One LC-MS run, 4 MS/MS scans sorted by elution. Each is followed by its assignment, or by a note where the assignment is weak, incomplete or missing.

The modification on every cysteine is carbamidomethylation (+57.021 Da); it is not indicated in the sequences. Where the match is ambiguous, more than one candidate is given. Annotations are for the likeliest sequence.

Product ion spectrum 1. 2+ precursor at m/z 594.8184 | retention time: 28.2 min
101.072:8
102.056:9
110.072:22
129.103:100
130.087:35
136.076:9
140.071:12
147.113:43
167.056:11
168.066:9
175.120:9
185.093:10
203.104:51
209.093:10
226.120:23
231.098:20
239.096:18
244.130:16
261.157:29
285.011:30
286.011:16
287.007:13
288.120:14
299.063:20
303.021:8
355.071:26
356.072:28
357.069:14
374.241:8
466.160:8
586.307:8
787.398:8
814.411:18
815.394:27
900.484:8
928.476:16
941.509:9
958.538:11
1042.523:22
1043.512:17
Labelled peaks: 147.113 is y1 +K, 261.157 is y2 +N, 374.241 is y3 +I, 244.130 is b2 +KD, 815.394 is b7, 928.476 is b8 +I, 1042.523 is b9 +N, 129.103 is y1-H2O, 130.087 is y1-NH3, 1043.512 is y9-NH3, 226.120 is b2-H2O, 787.398 is a7, 900.484 is a8, 586.307 is parent-NH3^2, 102.056 is imm(E)
Candidate sequences:
- KDNKQ(+0.98)EAINK	speculative, 25%
- KDN(+0.98)KQEAINK	speculative, 25%
The site of the modification is ambiguous.

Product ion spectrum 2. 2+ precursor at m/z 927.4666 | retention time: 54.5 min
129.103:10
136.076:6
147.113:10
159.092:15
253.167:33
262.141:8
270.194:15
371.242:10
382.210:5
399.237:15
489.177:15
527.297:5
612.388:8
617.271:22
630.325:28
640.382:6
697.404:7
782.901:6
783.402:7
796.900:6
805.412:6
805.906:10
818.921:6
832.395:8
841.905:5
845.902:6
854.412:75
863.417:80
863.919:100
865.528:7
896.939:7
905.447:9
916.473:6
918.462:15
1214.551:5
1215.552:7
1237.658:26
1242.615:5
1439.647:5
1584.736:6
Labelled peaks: -
Candidate sequences: no reliable match

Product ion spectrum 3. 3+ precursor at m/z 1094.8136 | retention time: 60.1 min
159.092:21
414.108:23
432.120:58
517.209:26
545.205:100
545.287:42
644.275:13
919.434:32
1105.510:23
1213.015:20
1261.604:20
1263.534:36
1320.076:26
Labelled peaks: 545.287 is y4, 919.434 is y8, 1105.510 is y9 +W, 1261.604 is y11 +GV, 1213.015 is y21^2, 1263.534 is y22^2 +T, 1320.076 is y23^2 +L, 432.120 is b4, 545.205 is b5 +L, 644.275 is b6 +V, 414.108 is b4-H2O, 517.209 is a5, 159.092 is imm(W)
Candidate sequences:
- CSSN(-17.03)LVLTGSSERECQDDGVWSGTEPICR	tentative, 40%

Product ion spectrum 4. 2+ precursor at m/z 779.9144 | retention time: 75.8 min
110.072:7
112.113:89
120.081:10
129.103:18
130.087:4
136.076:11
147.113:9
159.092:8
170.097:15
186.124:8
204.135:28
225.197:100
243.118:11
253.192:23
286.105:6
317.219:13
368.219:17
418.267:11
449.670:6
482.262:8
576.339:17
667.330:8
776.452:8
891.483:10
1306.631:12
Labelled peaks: 147.113 is y1 +K, 204.135 is y2 +G, 317.219 is y3 +L, 418.267 is y4 +T, 576.339 is y6 +GT, 776.452 is y8 +SL, 891.483 is y9 +D, 1306.631 is y12 +DNW, 253.192 is b2 +(+26.02)-LL, 368.219 is b3 +D, 482.262 is b4 +N, 129.103 is y1-H2O, 130.087 is y1-NH3, 186.124 is y2-H2O, 112.113 is a1, 225.197 is a2, 159.092 is imm(W)
Candidate sequences:
- (+26.02)-LLDNWDSLGTTLGK	good, 85%
Monoisotopic mass: 1557.8039 Da
Precursor error: +6.7 ppm

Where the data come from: Sampled organism(s): Equus caballus. The sample: material: synovial fluid; extract: ProteoMiner depleted. Peptides were generated by digestion with trypsin. Run on Q Exactive.